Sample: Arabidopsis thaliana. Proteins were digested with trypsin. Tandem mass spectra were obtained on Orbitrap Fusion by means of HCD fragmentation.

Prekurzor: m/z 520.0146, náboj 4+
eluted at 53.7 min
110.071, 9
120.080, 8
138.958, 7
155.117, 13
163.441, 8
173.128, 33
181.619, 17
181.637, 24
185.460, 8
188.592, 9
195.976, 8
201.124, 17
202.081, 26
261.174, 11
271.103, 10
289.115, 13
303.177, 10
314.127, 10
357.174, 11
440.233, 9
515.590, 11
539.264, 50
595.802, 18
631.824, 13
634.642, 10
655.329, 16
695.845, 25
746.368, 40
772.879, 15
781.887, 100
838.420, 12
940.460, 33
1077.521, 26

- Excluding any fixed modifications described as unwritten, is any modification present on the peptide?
  No modification to report.

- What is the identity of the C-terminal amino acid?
  Arginine, symbol R.

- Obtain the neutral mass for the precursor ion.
  It is 2076.029 Da, since (m/z − 1.00728) × 4 gives that value.

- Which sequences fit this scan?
  LSNSIATEALHGDISQHQR (0.99)

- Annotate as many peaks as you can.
  303.177 -> y2, 440.233 -> y3, 655.329 -> y5, 940.460 -> y8, 1077.521 -> y9, 539.264 -> y9++, 595.802 -> y10++, 695.845 -> y12++, 746.368 -> y13++, 781.887 -> y14++, 838.420 -> y15++, 201.124 -> b2, 772.879 -> y14-H2O++, 173.128 -> a2, 202.081 -> int. SN, 271.103 -> int. SNS-H2O, 289.115 -> int. SNS, 110.071 -> H immonium

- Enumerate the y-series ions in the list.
  y2, y3, y5, y8, y9, y10, y12, y13, y14 and y15.

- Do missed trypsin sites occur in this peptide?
  None present.